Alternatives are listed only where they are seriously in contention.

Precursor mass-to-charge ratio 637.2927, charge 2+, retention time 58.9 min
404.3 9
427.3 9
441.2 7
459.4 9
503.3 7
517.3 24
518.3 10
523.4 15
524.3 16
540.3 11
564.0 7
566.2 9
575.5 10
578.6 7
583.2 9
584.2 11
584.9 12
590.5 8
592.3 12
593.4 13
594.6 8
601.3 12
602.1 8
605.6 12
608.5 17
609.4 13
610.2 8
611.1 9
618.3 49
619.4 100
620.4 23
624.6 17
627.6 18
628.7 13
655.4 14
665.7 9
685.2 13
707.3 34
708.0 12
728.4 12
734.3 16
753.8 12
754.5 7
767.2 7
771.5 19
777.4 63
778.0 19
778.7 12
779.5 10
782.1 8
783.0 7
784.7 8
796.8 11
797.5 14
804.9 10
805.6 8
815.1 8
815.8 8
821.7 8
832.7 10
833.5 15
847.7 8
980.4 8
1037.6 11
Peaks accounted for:
441.2: y4
540.3: y5
655.4: y6
619.4: b5
734.3: b6
833.5: b7
980.4: b8
1037.6: b9
601.3: b5-H2O
620.4: b5 isotope
Interpretation: TFQELDVFGMS, high
Elemental formula: C57H84N12O19S; Monoisotopic mass: 1272.5696 Da; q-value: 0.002; Taxon: Bacillus subtilis; Neutral mass: 1272.571 Da

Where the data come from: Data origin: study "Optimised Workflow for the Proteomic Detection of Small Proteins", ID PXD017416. Species of origin: Bacillus subtilis subsp. subtilis str. 168. Sample details: strain: 168 trp+; material: cells (intracellular proteins); extract: Lys-C digest; method: LTQ Orbitrap Elite, CID. Peptide fragmentation: CID. The fragment scans are low resolution (about ±0.5 m/z).